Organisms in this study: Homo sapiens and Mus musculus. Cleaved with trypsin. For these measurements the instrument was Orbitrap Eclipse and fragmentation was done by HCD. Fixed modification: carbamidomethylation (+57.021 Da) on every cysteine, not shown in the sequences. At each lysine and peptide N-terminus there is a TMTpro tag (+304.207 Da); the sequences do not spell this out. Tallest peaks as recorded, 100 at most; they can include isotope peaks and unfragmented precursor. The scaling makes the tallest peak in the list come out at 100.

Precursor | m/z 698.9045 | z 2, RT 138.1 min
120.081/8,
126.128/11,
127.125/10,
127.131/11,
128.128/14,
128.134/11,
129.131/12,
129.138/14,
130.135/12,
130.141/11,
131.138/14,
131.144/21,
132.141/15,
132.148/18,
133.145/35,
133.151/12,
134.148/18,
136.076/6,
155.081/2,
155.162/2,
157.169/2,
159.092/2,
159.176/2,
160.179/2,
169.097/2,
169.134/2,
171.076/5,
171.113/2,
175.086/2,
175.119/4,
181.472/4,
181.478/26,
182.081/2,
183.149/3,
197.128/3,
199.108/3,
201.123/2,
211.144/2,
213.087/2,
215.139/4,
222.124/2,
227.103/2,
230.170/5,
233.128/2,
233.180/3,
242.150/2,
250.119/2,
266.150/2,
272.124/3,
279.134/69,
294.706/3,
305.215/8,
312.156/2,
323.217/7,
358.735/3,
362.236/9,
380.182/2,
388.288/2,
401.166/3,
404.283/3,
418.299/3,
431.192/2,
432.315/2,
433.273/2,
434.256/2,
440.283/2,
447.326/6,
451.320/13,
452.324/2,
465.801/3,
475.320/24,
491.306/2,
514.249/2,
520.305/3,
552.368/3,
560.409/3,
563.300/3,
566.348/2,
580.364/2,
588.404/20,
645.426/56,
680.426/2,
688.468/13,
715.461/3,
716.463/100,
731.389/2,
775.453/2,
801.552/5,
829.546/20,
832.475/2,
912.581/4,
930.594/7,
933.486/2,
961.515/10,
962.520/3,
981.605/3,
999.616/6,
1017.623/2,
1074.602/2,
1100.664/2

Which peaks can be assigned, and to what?
y1 at 182.08; y2 at 279.13; y3 at 380.18; b1 at 362.24; b2 at 475.32; b3 at 588.40; b4 at 645.43; b5 at 716.46; b6 at 829.55; b7 at 930.59; b8 at 1017.62; b7-H2O at 912.58; b8-H2O at 999.62; b9-H2O at 1100.66; a2 at 447.33; a3 at 560.41; a5 at 688.47; a6 at 801.55; LG internal at 171.11; LT-H2O internal at 197.13; TP internal at 199.11; LT internal at 215.14; LGA internal at 242.15; imm Y at 136.08; intact tag at 305.22; reporter at 126.13; reporter at 127.13; reporter at 127.13; reporter at 128.13; reporter at 128.13; reporter at 129.13; reporter at 129.14; reporter at 130.14; reporter at 130.14; reporter at 131.14; reporter at 131.14; reporter at 132.14; reporter at 132.15; reporter at 133.15; reporter at 133.15; reporter at 134.15

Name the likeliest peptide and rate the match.
#1 GLLGALTSTPY (prob. 0.99)